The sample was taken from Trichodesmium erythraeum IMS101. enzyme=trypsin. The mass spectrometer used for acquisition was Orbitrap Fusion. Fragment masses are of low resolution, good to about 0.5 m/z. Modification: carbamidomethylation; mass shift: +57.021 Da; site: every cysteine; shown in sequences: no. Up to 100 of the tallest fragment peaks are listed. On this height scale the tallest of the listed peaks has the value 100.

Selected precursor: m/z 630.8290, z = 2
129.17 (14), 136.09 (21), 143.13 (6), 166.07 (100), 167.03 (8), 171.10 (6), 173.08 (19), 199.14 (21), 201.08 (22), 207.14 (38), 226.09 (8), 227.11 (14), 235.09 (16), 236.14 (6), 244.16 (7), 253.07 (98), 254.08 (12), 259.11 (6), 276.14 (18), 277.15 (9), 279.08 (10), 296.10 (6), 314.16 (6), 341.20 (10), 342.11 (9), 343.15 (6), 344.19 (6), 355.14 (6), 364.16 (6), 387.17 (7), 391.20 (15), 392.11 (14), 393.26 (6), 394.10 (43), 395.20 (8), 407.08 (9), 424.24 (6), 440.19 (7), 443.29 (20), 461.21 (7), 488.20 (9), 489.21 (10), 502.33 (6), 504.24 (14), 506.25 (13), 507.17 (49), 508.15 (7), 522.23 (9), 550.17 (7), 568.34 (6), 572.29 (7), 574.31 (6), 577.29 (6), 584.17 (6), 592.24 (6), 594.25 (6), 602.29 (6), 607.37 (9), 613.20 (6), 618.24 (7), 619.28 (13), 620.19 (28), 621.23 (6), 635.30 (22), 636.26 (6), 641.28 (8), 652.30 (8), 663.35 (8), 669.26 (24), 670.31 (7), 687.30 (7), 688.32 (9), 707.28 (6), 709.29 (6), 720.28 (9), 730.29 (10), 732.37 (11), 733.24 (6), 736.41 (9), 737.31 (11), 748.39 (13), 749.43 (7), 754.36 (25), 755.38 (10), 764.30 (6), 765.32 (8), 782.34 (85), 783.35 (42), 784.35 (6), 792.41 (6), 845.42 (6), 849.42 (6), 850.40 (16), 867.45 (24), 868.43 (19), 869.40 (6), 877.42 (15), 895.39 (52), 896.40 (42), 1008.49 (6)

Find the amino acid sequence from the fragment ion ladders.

For the precursor at m/z 630.8290 in charge state 2+, the neutral mass is 1259.643 Da.

y ladder, read from the C-terminal end, beginning with water plus a proton (19.018):
y1 166.07: +147.05 = F
y2 253.07: +87.00 = S
y? 755.38: +502.31 = an unread stretch
The gap from the last y ion to the whole peptide (MH+) is 505.27, which corresponds to an unread stretch

b series, N-terminal end first, starting from the mass of a proton (1.007):
b2 276.14: +275.13 = a gap, perhaps C(+57.02) + D, or F + K/Q, or K/Q + M(+15.99)
b3 391.20: +115.06 = D
b4 506.25: +115.05 = D
b5 669.26: +163.01 = Y
b6 782.34: +113.08 = L/I
b7 895.39: +113.05 = L/I
b8 1008.49: +113.10 = L/I
Remainder from the last b ion to MH+ minus water: 234.15 = a gap, perhaps A + Y, or F + S, or H + P, or M(+15.99) + S

Putting the steps together: [275.13 Da]DDYLLLSF. This is not a full sequence. L is written for L/I.

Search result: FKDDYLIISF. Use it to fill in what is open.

FK weighs 275.163, for the gap of 275.13.
Its calculated mass is 1259.644 Da, and the precursor gives 1259.643.

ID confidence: 99%
Ions assigned:
ion	m/z
Imm-Y	136.09
y(1)	166.07
y(2)-H2O	235.09
y(2)	253.07
b(2)-NH3	259.11
b(2)	276.14
b(3)	391.20
y(4)-H2O	461.21
b(4)-H2O	488.20
b(4)-NH3	489.21
b(4)	506.25
y(5)-H2O	574.31
a(5)	641.28
b(5)-NH3	652.30
b(5)	669.26
b(5) 13C	670.31
a(6)	754.36
y(6)	755.38
b(6)-H2O	764.30
b(6)-NH3	765.32
b(6)	782.34
b(6) 13C	783.35
a(7)	867.45
b(7)-H2O	877.42
b(7)	895.39
b(8)	1008.49